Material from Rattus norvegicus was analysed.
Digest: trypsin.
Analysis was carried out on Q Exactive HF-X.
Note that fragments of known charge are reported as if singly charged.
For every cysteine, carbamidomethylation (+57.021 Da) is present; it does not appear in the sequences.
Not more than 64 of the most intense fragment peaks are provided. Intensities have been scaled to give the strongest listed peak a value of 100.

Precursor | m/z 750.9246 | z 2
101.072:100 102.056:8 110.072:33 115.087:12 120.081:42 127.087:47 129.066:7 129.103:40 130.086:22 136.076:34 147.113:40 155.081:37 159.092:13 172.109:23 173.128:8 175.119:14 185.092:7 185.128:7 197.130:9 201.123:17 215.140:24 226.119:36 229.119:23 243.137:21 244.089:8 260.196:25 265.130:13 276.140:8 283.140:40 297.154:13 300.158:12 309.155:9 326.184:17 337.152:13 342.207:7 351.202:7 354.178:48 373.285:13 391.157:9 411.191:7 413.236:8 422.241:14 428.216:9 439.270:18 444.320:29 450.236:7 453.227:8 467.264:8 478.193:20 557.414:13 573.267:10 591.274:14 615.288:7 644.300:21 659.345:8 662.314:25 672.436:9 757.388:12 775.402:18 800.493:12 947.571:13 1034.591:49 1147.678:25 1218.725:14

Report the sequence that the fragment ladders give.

Precursor: m/z 750.9246; charge: 2+; neutral mass: 1499.835 Da.

y series read C-terminus first; origin at water plus a proton (19.018):
y1 147.113: +128.095 = K
y2 260.196: +113.083 = L/I
y3 373.285: +113.089 = L/I
y4 444.320: +71.035 = A
y6 672.436: +228.116 = maybe D + L/I, or E + V; order not shown
y7 800.493: +128.057 = Q
y8 947.571: +147.078 = F
y9 1034.591: +87.020 = S
y10 1147.678: +113.087 = L/I
y11 1218.725: +71.047 = A
Step from the last y ion to MH+: 282.12 = a gap that this step does not resolve

b series, read from the N-terminus, starting from a proton (1.007):
b2 155.081: +154.074 = maybe G + P; order not shown
b3 283.140: +128.059 = Q
b4 354.178: +71.038 = A
b5 467.264: +113.086 = L/I

Partial sequence: [gap 154.074]QALSFQ[gap 228.116]ALLK. Any L could be I.

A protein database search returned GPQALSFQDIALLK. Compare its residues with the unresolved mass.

The gap of 154.074 is GP, calculated 154.074.
The gap of 228.116 is DI, calculated 228.111.
Its calculated mass is 1499.835 Da, and the precursor gives 1499.835.

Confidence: 0.99
Ions assigned:
101.07: Q immonium
120.08: F immonium
127.09: a(2)
129.10: y(1)-H2O
130.09: y(1)-NH3
147.11: y(1)
155.08: b(2)
173.13: internal LS-CO
185.13: internal AL
201.12: internal LS
226.12: internal PQ
229.12: internal DI
260.20: y(2)
265.13: b(3)-H2O
283.14: b(3)
300.16: internal DIA
326.18: a(4)
337.15: b(4)-NH3
354.18: b(4)
373.29: y(3)
428.22: internal QDIA
439.27: a(5)
444.32: y(4)
450.24: b(5)-NH3
467.26: b(5)
478.19: internal SFQD
672.44: y(6)
800.49: y(7)
947.57: y(8)
1034.59: y(9)
1147.68: y(10)
1218.73: y(11)